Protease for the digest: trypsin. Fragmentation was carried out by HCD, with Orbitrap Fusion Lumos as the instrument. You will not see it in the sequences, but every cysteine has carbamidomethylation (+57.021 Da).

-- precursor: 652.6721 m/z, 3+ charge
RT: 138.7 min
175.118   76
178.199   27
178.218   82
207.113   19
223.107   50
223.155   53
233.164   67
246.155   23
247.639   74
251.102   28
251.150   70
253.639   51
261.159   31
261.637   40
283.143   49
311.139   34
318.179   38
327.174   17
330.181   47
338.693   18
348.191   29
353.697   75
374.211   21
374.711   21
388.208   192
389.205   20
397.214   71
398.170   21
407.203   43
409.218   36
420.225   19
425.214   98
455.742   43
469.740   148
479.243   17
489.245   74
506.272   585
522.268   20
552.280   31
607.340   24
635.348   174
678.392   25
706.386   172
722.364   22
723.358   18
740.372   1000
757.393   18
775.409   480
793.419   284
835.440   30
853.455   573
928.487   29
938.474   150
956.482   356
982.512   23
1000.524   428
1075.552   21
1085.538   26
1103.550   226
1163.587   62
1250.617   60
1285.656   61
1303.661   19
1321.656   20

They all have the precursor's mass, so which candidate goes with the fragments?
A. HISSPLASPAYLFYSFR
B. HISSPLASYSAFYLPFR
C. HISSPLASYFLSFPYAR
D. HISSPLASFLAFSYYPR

Option C: HISSPLASYFLSFPYAR.

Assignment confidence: very strong
Identified fragments: y1+ at 175.118, internal-SY-CO at 223.107, a2+ at 223.155, internal-FL-CO at 233.164, y2+ at 246.155, internal-SY at 251.102, b2+ at 251.150, y4++ at 253.639, internal-FL at 261.159, b5++ at 261.637, internal-YF-CO at 283.143, internal-YF at 311.139, b6++ at 318.179, y5++ at 327.174, internal-FLS-H2O at 330.181, internal-FLS at 348.191, b7++ at 353.697, b8-H2O++ at 388.208, b8++ at 397.214, internal-SYF at 398.170, b4-H2O+ at 407.203, y3+ at 409.218, b4+ at 425.214, b9-H2O++ at 469.740, y4-NH3+ at 489.245, y4+ at 506.272, b5+ at 522.268, b10++ at 552.280, b6+ at 635.348, a7+ at 678.392, b7+ at 706.386, y6-H2O+ at 722.364, y6+ at 740.372, y13-H2O++ at 757.393, b8-H2O+ at 775.409, b8+ at 793.419, y7-H2O+ at 835.440, y7+ at 853.455, a9+ at 928.487, b9-H2O+ at 938.474, b9+ at 956.482, y8-H2O+ at 982.512, y8+ at 1000.524, a10+ at 1075.552, b10-H2O+ at 1085.538, b10+ at 1103.550, y9+ at 1163.587, y10+ at 1250.617, b12-H2O+ at 1285.656, b12+ at 1303.661, y11+ at 1321.656